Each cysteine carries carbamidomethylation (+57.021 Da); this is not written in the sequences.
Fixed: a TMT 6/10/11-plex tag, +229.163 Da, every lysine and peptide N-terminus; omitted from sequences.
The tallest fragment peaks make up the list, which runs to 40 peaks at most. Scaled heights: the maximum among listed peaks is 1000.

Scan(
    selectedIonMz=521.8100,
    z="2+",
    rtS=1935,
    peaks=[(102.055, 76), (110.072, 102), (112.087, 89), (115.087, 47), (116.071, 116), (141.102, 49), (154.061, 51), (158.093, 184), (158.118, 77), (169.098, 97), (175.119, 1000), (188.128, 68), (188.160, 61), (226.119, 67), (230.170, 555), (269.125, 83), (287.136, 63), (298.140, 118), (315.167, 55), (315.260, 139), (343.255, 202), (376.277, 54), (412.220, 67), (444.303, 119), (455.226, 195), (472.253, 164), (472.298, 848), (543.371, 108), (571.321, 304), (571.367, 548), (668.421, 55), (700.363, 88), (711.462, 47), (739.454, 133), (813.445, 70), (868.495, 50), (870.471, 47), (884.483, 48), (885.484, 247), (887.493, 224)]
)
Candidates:
1. LEVPAER | 99%
PTMs: only the fixed ones | Molecular formula: C43[13C]4H80N11[15N]O14 | Monoisotopic mass: 1041.6021 Da | Mass error: +3.2 ppm | Bonds covered: 6 of 6 | Species: Mus musculus | Precursor neutral mass: 1041.605 Da | Residues whose order the peaks leave open: none
Ions assigned: imm E 102.055 | imm R-NH3 112.087 | PA-CO internal 141.102 | y1-NH3 158.093 | PA internal 169.098 | y1 175.119 | cleaved tag 230.170 | y2-NH3 287.136 | PAE internal 298.140 | a1 315.260 | b1 343.255 | a2 444.303 | y4-NH3 455.226 | y4 472.253 | b2 472.298 | a3 543.371 | y5 571.321 | b3 571.367 | b4 668.421 | y6 700.363 | a5 711.462 | b5 739.454 | b6 868.495

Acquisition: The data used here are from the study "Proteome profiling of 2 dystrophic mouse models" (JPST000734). Sampled organism(s): Mus musculus. Sample details: strain: C57BL/6 background; material: tibialis anterior muscle; health: mixed: healthy and Duchenne muscular dystrophy models; multiplexed genotypes: wild type, mdx, mdx52 (3 mice each); fraction: IEF fraction 47. Digestion of the proteins employed trypsin. Peptides were fragmented with HCD and the spectra were recorded on Q Exactive.